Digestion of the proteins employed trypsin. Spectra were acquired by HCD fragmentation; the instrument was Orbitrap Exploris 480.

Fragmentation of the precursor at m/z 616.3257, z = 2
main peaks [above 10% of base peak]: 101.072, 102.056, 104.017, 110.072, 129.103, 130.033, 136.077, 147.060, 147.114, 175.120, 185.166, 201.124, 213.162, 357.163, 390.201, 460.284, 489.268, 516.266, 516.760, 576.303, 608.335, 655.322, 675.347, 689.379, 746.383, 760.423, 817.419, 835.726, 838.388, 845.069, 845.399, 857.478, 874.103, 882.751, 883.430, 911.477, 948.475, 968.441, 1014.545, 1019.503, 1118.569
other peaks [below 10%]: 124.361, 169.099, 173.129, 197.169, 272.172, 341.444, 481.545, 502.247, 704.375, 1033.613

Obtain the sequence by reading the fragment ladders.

Converting the precursor at m/z 616.3257 (2+) to neutral mass gives 1230.637 Da.

In the y series, reading runs from the C-terminus and begins at water plus a proton (19.018):
y1 147.114: +128.096 = K
y3 390.201: +243.087 = perhaps D + Q, or E + N, or G + W (order unknown)
y4 489.268: +99.067 = V
y5 576.303: +87.035 = S
y6 689.379: +113.076 = L/I
y7 760.423: +71.044 = A
y8 857.478: +97.055 = P
y10 1118.569: +261.091 = perhaps C(+71.04) + S, or M(+15.99) + N (order unknown)
MH+ - last y ion: 113.08 = L/I

So far the sequence reads L[261.091]PALSV[243.087]K, with masses in place of the unread parts. I and L are not distinguished.

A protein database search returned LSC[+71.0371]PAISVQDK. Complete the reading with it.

261.091 Da is SC[+71.0371], whose residues add up to 261.078.
243.087 Da is QD, whose residues add up to 243.086.
Total: 1230.628 Da calculated, 1230.637 Da from the precursor.

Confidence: firm, 99%
Fragment annotation: 147.114 y1 | 390.201 y3 | 489.268 y4 | 576.303 y5 | 689.379 y6 | 760.423 y7 | 857.478 y8 | 516.266 y9^2 | 1118.569 y10 | 201.124 b2 | 129.103 y1-18 | 357.163 b3-18 | 173.129 a2 | 101.072 immonium Q